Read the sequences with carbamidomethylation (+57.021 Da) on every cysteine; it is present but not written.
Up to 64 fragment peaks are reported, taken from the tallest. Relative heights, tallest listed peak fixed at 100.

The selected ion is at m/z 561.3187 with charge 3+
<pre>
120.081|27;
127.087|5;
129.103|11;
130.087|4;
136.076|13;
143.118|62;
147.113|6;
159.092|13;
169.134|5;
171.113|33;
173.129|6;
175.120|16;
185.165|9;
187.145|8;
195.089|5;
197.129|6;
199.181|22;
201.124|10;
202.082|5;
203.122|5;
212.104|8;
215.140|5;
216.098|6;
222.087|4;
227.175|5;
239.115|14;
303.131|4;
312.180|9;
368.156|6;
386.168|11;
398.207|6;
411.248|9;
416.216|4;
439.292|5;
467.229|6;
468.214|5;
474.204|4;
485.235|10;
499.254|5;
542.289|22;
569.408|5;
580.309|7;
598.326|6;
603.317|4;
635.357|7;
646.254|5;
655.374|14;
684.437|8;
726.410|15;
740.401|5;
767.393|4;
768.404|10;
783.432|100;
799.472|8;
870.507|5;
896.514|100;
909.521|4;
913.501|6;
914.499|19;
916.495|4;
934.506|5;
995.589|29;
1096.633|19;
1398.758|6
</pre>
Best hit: AVISNTTVIGAIMVHR [high, 99%]
Matched intensity: 58% | Bonds covered: 12 of 15 | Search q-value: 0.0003 | Precursor neutral mass: 1680.934 Da | Residues the ladder does not order: A1-V2, S4-T6
Fragment annotation:
- y(8), 896.514
- y(7), 783.432
- a(2), 143.118
- b(2), 171.113
- y(9), 995.589
- y(4), 542.289
- y(10), 1096.633
- y(1), 175.120
- y(6), 726.410
- y(5), 655.374
- internal-IS, 201.124
- y(2), 312.180
- y(3), 411.248
- internal-IS-CO, 173.129
- y(13), 1398.758
- internal-NT, 216.098
- internal-SN, 202.082
- internal-SNT, 303.131
- internal-ISNT, 416.216

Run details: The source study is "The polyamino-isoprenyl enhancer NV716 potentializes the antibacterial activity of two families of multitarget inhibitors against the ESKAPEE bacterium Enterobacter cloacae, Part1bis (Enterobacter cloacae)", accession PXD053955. The sample was taken from Enterobacter cloacae. The sample: strain: ATCC 23355; material: cell lysate; extract: streptavidin enrichment of click-labelled proteins. Cleaved with trypsin. MS used: Q Exactive Plus. These are deconvoluted peaks, so an ion of higher charge, the precursor included, can appear at its 1+ m/z.